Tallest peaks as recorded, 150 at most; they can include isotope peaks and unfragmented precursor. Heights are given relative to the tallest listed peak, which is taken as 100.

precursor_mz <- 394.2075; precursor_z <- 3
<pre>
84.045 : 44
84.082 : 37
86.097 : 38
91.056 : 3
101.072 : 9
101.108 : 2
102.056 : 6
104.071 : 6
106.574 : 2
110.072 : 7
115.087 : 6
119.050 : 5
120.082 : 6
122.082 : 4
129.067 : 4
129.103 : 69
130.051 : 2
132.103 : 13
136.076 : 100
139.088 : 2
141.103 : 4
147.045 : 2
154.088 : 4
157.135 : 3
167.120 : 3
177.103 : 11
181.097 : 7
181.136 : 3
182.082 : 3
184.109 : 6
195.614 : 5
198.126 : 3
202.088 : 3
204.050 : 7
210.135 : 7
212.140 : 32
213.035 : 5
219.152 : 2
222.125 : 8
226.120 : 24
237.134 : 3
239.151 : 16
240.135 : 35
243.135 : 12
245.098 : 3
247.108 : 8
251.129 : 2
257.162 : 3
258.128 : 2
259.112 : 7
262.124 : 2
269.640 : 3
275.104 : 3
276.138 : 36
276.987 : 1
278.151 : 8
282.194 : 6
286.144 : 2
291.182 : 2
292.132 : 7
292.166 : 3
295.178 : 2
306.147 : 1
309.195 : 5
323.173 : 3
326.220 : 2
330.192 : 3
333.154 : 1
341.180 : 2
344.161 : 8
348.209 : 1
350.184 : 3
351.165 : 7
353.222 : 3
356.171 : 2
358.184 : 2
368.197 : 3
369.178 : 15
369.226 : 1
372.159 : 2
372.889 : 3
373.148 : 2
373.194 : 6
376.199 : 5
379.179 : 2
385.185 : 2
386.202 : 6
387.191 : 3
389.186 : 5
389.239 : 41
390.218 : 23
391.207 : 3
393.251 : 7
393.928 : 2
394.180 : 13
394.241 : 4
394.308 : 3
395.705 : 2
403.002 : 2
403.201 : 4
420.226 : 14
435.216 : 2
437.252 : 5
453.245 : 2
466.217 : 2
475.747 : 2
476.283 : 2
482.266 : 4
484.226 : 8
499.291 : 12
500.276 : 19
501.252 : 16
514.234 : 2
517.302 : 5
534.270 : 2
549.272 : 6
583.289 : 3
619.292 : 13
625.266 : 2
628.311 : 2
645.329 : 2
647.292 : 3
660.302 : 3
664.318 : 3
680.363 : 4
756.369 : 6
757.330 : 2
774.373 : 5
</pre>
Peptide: KM[+15.9949]PQYQKEL
Match confidence: high, 99%
Lower-ranked matches: n/a
Mods: oxidation on M2 | Monoisotopic mass: 1179.5958 Da | Intensity explained: 49% | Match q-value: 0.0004 | Order not shown by the fragments: K1-M2, K7-E8
Annotation: 132.10 = y1 | 389.24 = y3 | 517.30 = y4 | 680.36 = y5 | 453.25 = y7^2 | 276.14 = b2 | 373.19 = b3 | 501.25 = b4 | 251.13 = b4^2 | 664.32 = b5 | 243.14 = y2-H2O | 499.29 = y4-H2O | 500.28 = y4-NH3 | 212.14 = b2-CH4SO | 258.13 = b2-H2O | 259.11 = b2-NH3 | 309.20 = b3-CH4SO | 356.17 = b3-NH3 | 437.25 = b4-CH4SO | 484.23 = b4-NH3 | 647.29 = b5-NH3 | 774.37 = b6-H2O | 101.11 = a1 | 389.19 = internal PQY | 420.23 = internal YQK | 549.27 = internal YQKE | 84.05 = imm(E-H2O) | 84.08 = imm(K-NH3) | 86.10 = imm(L/I) | 101.07 = imm(Q) | 102.06 = imm(E) | 136.08 = imm(Y)

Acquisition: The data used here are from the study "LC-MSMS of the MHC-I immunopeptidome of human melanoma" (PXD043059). Sample: Homo sapiens. Sample details: extract: MHC class I immunoprecipitated peptides. Was there a digestion step? No, the peptides were measured without protease treatment. Instrument: orbitrap.